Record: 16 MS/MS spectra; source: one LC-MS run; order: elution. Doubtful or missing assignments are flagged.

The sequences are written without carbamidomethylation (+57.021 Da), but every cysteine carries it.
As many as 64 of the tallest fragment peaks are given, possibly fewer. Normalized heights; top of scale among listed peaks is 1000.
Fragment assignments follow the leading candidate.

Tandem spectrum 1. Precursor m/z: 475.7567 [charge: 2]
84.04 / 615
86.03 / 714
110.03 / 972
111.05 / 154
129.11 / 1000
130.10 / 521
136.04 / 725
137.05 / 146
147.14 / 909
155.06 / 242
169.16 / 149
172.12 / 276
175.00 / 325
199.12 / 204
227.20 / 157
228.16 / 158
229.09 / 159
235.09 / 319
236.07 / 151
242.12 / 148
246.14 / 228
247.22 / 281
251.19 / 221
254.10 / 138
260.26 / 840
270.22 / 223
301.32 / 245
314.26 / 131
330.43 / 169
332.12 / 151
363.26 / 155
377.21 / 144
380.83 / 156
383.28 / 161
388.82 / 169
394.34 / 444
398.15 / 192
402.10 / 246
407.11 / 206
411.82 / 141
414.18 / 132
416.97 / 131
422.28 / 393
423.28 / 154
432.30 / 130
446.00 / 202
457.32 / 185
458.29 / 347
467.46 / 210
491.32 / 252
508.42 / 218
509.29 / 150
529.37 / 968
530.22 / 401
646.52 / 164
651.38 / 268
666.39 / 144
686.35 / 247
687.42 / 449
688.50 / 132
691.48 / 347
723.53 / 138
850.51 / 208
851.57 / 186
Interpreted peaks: 147.14 = y1, 260.26 = y2, 432.30 = y4, 529.37 = y5, 666.39 = y6, 172.12 = b2, 422.28 = b4, 691.48 = b7, 129.11 = y1-H2O, 155.06 = b2-NH3, 86.03 = imm(L/I), 110.03 = imm(H), 423.28 = b4 13C, 530.22 = y5 13C
Assignment: GNLHPGDLK
Conf.: probable
Formula: C41H67N13O13
Explained intensity: 40%
From protein: tyrosine--tRNA ligase (TGME49_251880, S8GAB5)

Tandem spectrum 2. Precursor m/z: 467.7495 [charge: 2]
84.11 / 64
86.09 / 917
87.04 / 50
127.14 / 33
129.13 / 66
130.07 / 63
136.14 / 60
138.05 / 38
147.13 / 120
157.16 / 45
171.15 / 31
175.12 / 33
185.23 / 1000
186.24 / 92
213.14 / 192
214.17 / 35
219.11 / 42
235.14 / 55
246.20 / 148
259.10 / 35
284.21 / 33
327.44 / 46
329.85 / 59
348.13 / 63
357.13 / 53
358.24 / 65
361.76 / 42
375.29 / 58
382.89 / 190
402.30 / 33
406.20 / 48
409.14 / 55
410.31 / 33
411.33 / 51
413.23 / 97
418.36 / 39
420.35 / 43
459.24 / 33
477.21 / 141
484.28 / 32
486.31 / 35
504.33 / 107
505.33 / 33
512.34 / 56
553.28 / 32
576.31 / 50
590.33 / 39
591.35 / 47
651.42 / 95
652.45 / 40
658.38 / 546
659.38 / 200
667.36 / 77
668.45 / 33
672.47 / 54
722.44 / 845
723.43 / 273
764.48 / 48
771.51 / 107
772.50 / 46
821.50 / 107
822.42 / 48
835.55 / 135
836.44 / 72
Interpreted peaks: 147.13 = y1, 246.20 = y2, 375.29 = y3, 504.33 = y4, 651.42 = y5, 722.44 = y6, 835.55 = y7, 213.14 = b2, 284.21 = b3, 129.13 = y1-H2O, 358.24 = y3-NH3, 486.31 = y4-H2O, 413.23 = b4-H2O, 185.23 = a2, 86.09 = imm(L/I), 505.33 = y4 13C, 652.45 = y5 13C, 723.43 = y6 13C, 836.44 = y7 13C
Assignment: VIAM[+15.9949]EEVK
Conf.: confident
Formula: C40H71N9O14S
Explained intensity: 58%
From protein: Cytochrome b5 family heme/steroid binding domain-containing protein (TGRH88_006020, A0A7J6KEA4)

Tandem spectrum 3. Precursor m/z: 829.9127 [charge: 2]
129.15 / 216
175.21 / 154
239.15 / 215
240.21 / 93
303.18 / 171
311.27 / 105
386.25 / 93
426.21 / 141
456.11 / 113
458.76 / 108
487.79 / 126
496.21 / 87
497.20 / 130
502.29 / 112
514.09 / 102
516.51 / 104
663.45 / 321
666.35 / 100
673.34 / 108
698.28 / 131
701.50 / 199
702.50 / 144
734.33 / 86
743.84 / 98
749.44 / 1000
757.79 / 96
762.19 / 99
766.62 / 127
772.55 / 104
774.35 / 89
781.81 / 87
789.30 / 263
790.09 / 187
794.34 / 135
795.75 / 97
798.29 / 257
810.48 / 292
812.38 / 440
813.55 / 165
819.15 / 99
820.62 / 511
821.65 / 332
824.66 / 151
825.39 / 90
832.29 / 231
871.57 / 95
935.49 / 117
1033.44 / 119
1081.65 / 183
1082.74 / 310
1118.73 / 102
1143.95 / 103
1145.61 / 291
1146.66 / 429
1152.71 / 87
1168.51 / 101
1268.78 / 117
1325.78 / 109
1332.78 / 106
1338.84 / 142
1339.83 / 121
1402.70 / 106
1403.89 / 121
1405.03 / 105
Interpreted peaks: 175.21 = y1, 303.18 = y2, 701.50 = y6, 935.49 = y8, 1145.61 = y10, 666.35 = y12 2+, 1402.70 = y13, 514.09 = b5, 386.25 = y3-H2O, 239.15 = b2-H2O, 311.27 = b3-NH3, 426.21 = b4-NH3, 496.21 = b5-H2O, 497.20 = b5-NH3, 1338.84 = b13-H2O, 820.62 = p-H2O 2+, 1339.83 = b13-H2O 13C
Assignment: QKADAPLSM[+15.9949]PEATQR
Conf.: probable
Formula: C68H115N21O25S
Explained intensity: 25%
From protein: Uncharacterized protein (TGME49_319900, S8F9P9)

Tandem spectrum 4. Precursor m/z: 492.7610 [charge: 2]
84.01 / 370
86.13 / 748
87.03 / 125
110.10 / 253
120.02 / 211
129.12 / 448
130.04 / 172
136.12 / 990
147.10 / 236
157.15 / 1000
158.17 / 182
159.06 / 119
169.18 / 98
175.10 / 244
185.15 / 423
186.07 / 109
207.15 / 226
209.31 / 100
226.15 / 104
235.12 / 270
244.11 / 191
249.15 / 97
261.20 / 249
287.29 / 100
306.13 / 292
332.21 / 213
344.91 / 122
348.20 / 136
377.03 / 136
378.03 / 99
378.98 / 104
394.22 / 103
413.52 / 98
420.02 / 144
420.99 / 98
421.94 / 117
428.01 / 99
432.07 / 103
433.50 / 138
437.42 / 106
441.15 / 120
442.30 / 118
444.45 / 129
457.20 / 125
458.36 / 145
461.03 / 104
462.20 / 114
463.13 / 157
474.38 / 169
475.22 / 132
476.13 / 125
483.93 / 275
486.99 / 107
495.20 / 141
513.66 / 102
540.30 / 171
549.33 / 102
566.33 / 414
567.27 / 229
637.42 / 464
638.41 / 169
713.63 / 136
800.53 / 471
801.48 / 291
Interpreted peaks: 147.10 = y1, 261.20 = y2, 332.21 = y3, 495.20 = y4, 566.33 = y5, 637.42 = y6, 800.53 = y7, 185.15 = b2, 348.20 = b3, 129.12 = y1-H2O, 244.11 = y2-NH3, 549.33 = y5-NH3, 157.15 = a2, 483.93 = p-H2O 2+, 86.13 = imm(L/I), 136.12 = imm(Y), 638.41 = y6 13C, 801.48 = y7 13C
Assignment: ALYAAYANK
Conf.: confident
Formula: C46H69N11O13
Explained intensity: 51%
From protein: Calmodulin (CAM2, S8F4K2)

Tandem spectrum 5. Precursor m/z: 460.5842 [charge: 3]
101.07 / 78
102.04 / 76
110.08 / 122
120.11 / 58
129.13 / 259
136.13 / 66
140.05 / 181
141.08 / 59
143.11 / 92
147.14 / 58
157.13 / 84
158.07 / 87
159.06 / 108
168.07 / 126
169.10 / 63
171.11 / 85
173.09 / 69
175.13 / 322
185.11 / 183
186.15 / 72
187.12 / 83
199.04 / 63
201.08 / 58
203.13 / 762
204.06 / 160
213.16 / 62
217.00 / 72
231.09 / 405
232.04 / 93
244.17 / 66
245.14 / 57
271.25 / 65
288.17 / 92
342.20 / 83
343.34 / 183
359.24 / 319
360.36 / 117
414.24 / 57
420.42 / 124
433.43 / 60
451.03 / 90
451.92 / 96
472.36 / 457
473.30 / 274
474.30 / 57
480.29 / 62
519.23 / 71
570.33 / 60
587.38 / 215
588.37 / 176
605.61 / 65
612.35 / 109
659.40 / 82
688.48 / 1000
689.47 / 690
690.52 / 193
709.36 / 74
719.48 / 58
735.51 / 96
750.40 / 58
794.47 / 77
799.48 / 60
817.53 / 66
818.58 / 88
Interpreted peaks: none made
Assignment: no peptide assigned

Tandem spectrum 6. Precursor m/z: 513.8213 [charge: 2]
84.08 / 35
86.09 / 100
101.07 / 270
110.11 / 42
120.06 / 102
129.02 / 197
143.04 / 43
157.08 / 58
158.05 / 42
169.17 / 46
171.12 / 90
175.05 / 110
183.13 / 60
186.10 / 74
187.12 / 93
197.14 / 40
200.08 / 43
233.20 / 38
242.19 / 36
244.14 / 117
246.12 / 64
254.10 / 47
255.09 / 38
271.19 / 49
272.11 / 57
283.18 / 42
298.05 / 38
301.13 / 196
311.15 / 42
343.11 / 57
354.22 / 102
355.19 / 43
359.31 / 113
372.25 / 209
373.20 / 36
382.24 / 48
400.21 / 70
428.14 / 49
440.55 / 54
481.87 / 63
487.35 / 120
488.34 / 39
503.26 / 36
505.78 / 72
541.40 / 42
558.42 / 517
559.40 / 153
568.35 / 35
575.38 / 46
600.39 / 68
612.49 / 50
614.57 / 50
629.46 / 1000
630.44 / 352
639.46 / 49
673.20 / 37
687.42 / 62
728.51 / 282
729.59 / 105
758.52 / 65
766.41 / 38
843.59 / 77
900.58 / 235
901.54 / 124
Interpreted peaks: none made
Assignment: no reliable match

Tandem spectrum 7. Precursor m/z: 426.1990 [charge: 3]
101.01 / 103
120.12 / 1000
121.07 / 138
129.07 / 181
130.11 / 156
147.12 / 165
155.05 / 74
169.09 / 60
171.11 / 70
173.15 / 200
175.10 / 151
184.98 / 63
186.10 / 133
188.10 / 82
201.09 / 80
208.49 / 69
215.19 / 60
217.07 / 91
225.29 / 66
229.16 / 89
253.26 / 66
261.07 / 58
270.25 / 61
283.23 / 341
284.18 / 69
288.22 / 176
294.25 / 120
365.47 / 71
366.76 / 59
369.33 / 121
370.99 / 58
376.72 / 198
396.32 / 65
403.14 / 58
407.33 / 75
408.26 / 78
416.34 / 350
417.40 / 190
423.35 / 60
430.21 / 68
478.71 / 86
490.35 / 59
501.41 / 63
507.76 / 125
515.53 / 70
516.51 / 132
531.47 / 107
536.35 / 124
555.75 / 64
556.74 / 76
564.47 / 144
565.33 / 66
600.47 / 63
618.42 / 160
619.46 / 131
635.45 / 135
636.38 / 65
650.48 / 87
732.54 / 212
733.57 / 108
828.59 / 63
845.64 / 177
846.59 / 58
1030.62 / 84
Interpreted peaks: none made
Assignment: unknown

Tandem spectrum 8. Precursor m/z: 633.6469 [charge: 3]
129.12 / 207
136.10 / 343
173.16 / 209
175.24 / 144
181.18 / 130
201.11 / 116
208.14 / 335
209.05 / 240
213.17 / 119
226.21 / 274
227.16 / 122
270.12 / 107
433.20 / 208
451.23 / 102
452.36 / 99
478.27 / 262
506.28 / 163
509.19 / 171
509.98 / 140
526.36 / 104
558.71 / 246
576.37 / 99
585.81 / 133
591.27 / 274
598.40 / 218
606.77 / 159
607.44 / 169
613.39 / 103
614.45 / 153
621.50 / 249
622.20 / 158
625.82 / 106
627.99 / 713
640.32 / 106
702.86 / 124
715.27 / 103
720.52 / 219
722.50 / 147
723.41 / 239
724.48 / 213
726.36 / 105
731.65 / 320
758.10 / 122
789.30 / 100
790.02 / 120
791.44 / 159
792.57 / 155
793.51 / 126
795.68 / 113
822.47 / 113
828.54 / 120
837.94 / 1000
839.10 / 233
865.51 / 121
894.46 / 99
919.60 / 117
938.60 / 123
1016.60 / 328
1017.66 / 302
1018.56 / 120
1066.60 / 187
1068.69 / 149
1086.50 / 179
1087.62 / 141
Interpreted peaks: none made
Assignment: no peptide assigned

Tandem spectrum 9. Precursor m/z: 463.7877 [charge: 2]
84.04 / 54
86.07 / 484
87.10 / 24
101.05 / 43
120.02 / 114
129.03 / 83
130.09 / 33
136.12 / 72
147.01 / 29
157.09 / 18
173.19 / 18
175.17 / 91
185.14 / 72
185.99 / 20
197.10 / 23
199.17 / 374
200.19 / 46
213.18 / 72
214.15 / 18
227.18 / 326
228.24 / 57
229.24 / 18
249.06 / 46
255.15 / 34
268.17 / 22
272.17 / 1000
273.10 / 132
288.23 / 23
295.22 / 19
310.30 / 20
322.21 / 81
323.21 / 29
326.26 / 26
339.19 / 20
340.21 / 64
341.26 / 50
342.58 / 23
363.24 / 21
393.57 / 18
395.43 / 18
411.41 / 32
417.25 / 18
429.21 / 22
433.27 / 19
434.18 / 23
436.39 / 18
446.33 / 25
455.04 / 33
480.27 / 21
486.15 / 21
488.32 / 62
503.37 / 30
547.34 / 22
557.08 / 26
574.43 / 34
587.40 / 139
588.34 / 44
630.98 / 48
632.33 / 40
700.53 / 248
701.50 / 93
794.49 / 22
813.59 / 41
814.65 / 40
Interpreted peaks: 175.17 = y1, 272.17 = y2, 488.32 = y4, 587.40 = y5, 700.53 = y6, 813.59 = y7, 227.18 = b2, 340.21 = b3, 255.15 = y2-NH3, 322.21 = b3-H2O, 199.17 = a2, 411.41 = a4, 588.34 = y5 13C, 701.50 = y6 13C
Assignment: LLIVTDPR
Conf.: probable
Formula: C42H75N11O12
Explained intensity: 54%
From protein: Small ribosomal subunit protein uS2 (Q8MPF7)

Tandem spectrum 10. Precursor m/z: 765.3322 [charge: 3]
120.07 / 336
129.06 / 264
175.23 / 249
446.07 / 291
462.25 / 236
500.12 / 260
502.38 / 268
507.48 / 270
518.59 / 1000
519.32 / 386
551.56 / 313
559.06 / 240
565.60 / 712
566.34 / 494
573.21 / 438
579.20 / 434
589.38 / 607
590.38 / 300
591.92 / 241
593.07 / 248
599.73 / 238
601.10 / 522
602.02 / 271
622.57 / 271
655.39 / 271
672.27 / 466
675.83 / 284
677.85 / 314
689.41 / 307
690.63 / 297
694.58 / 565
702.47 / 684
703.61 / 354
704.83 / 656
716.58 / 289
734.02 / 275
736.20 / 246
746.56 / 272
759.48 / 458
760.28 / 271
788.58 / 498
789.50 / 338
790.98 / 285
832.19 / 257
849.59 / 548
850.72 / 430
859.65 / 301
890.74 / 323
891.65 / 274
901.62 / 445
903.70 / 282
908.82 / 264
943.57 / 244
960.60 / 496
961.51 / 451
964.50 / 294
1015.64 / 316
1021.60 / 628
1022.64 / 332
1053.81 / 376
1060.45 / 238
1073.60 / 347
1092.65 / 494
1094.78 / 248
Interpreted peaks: none made
Assignment: no reliable match

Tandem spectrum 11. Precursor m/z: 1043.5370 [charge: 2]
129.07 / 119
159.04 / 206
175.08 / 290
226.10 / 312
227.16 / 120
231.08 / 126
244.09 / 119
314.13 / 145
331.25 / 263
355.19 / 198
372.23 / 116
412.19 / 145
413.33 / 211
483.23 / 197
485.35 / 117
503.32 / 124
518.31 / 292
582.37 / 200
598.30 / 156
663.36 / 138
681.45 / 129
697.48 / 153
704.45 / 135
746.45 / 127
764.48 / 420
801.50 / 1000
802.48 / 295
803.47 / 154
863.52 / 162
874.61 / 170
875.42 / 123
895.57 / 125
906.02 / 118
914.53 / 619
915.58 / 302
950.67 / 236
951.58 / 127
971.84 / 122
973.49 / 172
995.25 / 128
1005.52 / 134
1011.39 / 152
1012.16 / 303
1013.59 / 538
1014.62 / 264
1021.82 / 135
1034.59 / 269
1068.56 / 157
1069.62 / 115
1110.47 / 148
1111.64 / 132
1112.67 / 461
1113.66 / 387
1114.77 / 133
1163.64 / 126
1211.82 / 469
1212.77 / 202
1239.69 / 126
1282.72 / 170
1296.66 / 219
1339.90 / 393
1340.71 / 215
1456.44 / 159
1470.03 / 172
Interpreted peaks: none made
Assignment: unknown

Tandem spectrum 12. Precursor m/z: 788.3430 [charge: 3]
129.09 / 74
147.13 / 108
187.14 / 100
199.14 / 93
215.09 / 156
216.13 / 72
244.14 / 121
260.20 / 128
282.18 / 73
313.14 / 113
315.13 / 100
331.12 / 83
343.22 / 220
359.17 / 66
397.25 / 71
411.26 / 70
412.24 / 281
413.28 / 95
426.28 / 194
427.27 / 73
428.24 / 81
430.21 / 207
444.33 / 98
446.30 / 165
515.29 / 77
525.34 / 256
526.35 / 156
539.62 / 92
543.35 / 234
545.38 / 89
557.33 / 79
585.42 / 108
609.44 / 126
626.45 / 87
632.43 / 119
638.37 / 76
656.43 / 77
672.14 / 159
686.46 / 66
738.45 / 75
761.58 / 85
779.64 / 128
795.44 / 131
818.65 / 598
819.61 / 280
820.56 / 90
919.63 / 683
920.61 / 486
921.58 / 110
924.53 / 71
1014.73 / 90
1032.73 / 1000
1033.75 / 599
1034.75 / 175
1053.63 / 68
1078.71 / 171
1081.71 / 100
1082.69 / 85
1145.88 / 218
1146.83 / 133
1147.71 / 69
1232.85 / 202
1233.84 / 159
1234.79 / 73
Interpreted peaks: none made
Assignment: not identified

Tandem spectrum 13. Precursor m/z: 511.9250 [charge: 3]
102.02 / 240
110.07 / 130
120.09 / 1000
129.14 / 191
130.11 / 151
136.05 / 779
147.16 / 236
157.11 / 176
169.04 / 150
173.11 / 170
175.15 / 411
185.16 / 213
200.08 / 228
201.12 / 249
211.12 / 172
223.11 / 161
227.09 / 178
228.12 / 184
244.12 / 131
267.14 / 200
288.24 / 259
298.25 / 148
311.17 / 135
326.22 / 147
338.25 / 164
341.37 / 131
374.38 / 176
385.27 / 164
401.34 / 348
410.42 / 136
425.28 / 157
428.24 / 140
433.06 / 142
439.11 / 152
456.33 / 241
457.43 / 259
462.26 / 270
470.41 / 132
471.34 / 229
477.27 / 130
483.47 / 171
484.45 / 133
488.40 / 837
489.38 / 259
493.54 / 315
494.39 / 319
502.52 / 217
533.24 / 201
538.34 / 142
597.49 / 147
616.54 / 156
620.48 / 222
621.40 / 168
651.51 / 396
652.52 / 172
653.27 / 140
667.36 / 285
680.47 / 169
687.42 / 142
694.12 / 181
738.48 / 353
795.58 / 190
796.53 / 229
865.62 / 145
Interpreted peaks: none made
Assignment: none found

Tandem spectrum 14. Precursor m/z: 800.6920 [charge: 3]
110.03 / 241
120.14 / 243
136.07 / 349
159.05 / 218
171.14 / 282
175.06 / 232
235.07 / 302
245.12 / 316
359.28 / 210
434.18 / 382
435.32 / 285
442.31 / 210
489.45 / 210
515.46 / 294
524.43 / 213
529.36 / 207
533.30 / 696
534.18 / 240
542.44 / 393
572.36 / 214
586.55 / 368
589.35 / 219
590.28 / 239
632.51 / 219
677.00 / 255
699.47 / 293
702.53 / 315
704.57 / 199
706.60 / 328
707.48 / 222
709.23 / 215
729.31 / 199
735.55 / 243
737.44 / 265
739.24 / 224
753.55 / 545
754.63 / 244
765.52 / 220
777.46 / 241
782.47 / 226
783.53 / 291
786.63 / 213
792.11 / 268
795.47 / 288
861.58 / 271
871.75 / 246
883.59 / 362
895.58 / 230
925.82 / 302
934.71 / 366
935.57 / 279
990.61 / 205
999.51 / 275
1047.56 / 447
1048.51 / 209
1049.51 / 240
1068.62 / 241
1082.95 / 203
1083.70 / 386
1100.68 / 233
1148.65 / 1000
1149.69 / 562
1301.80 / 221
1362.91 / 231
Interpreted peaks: none made
Assignment: unknown

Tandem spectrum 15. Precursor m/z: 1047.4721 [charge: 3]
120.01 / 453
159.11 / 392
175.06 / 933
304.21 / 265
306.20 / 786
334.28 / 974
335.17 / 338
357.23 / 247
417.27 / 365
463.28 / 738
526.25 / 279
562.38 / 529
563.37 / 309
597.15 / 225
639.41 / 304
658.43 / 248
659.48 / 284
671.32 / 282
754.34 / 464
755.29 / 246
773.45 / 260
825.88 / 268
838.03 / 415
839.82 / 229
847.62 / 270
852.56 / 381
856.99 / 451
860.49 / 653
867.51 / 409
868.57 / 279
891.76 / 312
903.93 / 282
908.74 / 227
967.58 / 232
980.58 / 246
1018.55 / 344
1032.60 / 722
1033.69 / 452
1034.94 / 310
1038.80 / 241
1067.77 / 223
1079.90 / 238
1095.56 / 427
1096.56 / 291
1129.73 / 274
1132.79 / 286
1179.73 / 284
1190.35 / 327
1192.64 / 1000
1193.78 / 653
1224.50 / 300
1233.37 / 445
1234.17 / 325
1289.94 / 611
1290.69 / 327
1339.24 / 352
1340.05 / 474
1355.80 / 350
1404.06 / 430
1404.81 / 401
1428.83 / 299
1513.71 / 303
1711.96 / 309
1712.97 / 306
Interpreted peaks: none made
Assignment: not identified

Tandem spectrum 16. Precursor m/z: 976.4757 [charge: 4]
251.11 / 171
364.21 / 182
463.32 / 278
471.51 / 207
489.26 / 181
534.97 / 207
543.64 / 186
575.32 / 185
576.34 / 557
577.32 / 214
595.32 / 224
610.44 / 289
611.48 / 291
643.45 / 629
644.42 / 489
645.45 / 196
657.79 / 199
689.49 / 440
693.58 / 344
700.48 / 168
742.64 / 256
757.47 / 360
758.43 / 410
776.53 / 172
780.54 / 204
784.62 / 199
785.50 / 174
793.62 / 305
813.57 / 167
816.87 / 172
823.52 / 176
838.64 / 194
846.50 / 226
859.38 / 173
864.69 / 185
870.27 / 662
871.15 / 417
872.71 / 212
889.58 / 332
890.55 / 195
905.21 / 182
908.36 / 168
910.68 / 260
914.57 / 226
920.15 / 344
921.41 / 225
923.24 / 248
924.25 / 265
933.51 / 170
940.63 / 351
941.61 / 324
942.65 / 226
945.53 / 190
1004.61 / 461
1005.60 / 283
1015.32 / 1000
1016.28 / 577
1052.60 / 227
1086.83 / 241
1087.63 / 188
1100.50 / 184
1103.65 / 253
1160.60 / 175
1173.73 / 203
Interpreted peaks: none made
Assignment: unassigned

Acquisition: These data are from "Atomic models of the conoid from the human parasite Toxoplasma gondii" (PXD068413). Sample: Toxoplasma gondii. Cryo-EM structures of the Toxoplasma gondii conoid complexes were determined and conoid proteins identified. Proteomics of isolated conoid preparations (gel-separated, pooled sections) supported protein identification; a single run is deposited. Digested with trypsin. The experiment used Orbitrap Eclipse as its mass spectrometer. The fragment scans are low resolution (about ±0.5 m/z).